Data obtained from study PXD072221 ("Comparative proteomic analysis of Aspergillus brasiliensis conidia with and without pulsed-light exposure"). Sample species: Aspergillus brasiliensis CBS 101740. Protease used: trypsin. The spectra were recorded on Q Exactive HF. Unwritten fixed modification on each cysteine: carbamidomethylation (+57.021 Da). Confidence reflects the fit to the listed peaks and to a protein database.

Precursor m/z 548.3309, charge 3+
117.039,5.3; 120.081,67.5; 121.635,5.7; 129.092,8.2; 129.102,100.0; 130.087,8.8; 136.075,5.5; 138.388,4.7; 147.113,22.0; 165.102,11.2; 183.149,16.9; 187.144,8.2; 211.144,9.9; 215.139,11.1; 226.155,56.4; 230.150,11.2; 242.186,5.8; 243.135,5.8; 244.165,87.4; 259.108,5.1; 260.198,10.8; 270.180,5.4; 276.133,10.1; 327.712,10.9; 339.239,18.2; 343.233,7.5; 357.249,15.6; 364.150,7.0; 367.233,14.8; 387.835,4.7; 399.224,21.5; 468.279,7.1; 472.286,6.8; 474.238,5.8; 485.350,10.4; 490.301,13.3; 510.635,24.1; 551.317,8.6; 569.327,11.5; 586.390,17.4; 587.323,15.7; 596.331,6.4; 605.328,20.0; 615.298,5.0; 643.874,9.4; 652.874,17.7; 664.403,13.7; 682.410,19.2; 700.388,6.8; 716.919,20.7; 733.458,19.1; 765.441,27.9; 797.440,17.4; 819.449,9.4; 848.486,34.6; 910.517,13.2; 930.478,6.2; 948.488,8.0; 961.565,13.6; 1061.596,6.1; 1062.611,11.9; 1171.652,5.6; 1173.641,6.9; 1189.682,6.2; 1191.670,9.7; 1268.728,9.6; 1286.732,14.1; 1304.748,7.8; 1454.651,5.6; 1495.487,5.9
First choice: IPKLETLDFTKLPK
Confidence in the match: near certain
Mods: none; Calculated monoisotopic mass: 1641.9705 Da; Intensity explained: 79%; Cleavages seen: 13 of 13; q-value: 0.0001; Neutral mass: 1641.971 Da; Order taken from the database: none
Matched peaks:
147.113: y1
244.165: y2
357.249: y3
485.350: y4
586.390: y5
733.458: y6
367.233: y6²⁺
848.486: y7
961.565: y8
1062.611: y9
1191.670: y10
596.331: y10²⁺
1304.748: y11
652.874: y11²⁺
716.919: y12²⁺
765.441: y13²⁺
510.635: y13³⁺
211.144: b2
339.239: b3
682.410: b6
910.517: b8
1286.732: b11
643.874: b11²⁺
129.102: y1-H2O
130.087: y1-NH3
226.155: y2-H2O
472.286: y8-H2O²⁺
1173.641: y10-H2O
587.323: y10-H2O²⁺
664.403: b6-H2O
1268.728: b11-H2O
183.149: a2
187.144: internal TL-CO
215.139: internal TL
230.150: internal TK
242.186: internal KL
243.135: internal LE
343.233: internal TKL
364.150: internal DFT
468.279: internal PKLE
490.301: internal FTKL
569.327: internal PKLET
120.081: immonium F